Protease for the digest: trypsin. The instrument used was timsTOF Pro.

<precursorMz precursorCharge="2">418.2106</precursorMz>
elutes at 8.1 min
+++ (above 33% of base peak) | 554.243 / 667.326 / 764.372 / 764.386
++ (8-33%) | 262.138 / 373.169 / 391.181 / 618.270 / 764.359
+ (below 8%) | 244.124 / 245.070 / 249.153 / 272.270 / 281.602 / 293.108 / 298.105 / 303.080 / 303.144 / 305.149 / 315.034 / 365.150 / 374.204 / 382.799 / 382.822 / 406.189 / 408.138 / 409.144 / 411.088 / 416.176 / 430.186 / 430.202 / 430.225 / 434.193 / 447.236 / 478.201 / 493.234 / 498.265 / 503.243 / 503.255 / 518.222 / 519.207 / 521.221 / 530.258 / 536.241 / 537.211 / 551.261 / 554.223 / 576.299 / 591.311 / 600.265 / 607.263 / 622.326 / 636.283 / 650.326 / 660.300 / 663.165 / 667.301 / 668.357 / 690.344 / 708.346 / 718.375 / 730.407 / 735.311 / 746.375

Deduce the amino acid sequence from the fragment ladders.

Precursor m/z = 418.2106, charge = 2+, neutral mass = 834.407 Da.

y series (read from the C-terminus; start 19.018, water plus a proton):
y2 262.138: +243.120 = possibly D + K, or G + W, or R + S
y3 391.181: +129.043 = E
y4 554.243: +163.062 = Y
y5 667.326: +113.083 = L/I
y6 764.386: +97.060 = P
From the final y ion to the whole peptide (MH+): 71.03 = A

That gives APLYE[243.120 Da]; these steps do not settle the rest. Any L could be I.

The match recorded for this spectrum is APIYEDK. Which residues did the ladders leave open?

243.120 Da is DK, whose residues add up to 243.122.
The whole peptide comes to 834.412 Da, against 834.407 measured.

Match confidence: 99%
Explained peaks: 262.14 (y2), 373.17 (y3-18), 374.20 (int. PIY), 391.18 (y3), 408.14 (int. YED), 521.22 (int. IYED), 537.21 (y4-17), 554.24 (y4), 618.27 (int. PIYED), 667.33 (y5), 746.38 (y6-18), 764.39 (y6)